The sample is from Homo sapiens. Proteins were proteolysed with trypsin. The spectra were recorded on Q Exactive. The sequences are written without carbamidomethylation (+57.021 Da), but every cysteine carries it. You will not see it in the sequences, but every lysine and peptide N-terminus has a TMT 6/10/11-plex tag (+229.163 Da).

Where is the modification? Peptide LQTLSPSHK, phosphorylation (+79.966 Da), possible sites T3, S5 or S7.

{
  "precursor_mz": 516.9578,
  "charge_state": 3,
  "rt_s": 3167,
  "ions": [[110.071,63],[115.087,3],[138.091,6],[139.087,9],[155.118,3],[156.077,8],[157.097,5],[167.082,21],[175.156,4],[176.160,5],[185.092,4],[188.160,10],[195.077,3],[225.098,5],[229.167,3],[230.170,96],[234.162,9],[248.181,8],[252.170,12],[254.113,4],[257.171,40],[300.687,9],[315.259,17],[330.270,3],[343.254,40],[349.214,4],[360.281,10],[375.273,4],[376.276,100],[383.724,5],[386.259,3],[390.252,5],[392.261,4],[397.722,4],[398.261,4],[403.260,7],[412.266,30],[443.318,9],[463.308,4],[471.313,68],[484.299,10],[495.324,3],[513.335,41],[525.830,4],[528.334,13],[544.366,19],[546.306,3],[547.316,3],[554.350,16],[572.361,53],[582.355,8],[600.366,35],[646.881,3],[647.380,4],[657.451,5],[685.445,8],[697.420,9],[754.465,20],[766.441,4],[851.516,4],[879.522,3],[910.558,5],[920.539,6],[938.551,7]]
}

Result: site S5, LQTLS(+79.97)PSHK. S5 fits b3+ at 572.361 and b4+ at 685.445; the alternative, T3, fails to. Ion evidence (y3++ at 300.687, y3+ at 600.366 and y4+ at 697.420) fits S5, not S7.

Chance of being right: 0.99
Ions assigned:
m/z 110.07: imm. H
m/z 157.10: int. PS-CO
m/z 167.08: int. PS-H2O
m/z 185.09: int. PS
m/z 225.10: int. SH
m/z 230.17: tag ion
m/z 257.17: y2++
m/z 300.69: y3++
m/z 315.26: a1+
m/z 343.25: b1+
m/z 349.21: y4++
m/z 376.28: y1+
m/z 383.72: y5-H3PO4++
m/z 443.32: a2+
m/z 471.31: b2+
m/z 484.30: precursor-H3PO4+++
m/z 495.32: y2-H2O+
m/z 513.34: y2+
m/z 544.37: a3+
m/z 554.35: b3-H2O+
m/z 572.36: b3+
m/z 582.36: y3-H2O+
m/z 600.37: y3+
m/z 657.45: a4+
m/z 685.45: b4+
m/z 697.42: y4+
m/z 754.47: b5-H3PO4+
m/z 766.44: y5-H3PO4+
m/z 851.52: b6-H3PO4+
m/z 879.52: y6-H3PO4+
m/z 938.55: b7-H3PO4+